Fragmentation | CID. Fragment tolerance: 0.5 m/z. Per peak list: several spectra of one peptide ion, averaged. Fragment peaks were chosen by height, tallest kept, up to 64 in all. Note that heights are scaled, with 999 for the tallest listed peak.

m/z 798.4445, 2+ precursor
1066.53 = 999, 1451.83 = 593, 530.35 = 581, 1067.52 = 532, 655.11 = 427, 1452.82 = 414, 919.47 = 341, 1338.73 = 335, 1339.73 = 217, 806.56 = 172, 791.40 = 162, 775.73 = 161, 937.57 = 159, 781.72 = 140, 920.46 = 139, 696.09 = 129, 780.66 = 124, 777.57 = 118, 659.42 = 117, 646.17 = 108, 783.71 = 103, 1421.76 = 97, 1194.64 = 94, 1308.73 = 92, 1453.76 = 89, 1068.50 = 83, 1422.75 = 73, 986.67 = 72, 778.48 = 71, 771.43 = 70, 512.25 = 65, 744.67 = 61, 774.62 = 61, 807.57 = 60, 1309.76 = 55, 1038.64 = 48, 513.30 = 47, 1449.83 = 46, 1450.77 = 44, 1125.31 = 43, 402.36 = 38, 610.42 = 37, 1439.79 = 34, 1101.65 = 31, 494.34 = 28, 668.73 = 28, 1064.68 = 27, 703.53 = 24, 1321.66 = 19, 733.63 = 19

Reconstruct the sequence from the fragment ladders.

For precursor m/z 798.4445 and charge 2+: neutral mass 1594.874 Da.

For the y series, read from the C-terminus and start from water plus a proton (19.018):
y ion 402.36: +383.34 = unidentified residues
y ion 530.35: +127.99 = Q
y ion 659.42: +129.07 = E
y ion 919.47: +260.05 = a gap, perhaps E + M, or F + L/I, or L/I + M(+15.99), or P + Y
y ion 1066.53: +147.06 = F
y ion 1338.73: +272.20 = K(+144.10)
Spacing between the final y ion and MH+: 257.15 = L/I with the terminal +144.10

Take a proton (1.007) as the start and read the b series from the N-terminus:
b ion 806.56: +805.55 = unidentified residues
b ion 937.57: +131.01 = M
b ion 1194.64: +257.07 = a gap, perhaps A + W, or E + Q, or R + T
b ion 1308.73: +114.09 = N
b ion 1421.76: +113.03 = L/I
What remains between the final b ion and the whole peptide (MH+, less water)? 156.11 = R

Joining the ladders at b 806.56 and y 919.47: 129.14 = E

The spectrum matches (itraq4)-IK(itraq4)FEMEQNLR, whose calculated mass is 1594.874 Da. Note that the steps do not separate L from I.

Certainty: 99%
Fragment assignments: y3 402.36 | y4-H2O 512.25 | y4 530.35 | b8 2+ 655.11 | y5 659.42 | b4 806.56 | b4 M+1 807.57 | y7 919.47 | y7 M+1 920.46 | b5 937.57 | a6 1038.64 | y8 1066.53 | y8 M+1 1067.52 | b7 1194.64 | b8 1308.73 | b8 M+1 1309.76 | y9-NH3 1321.66 | y9 1338.73 | y9 M+1 1339.73 | b9 1421.76 | b9 M+1 1422.75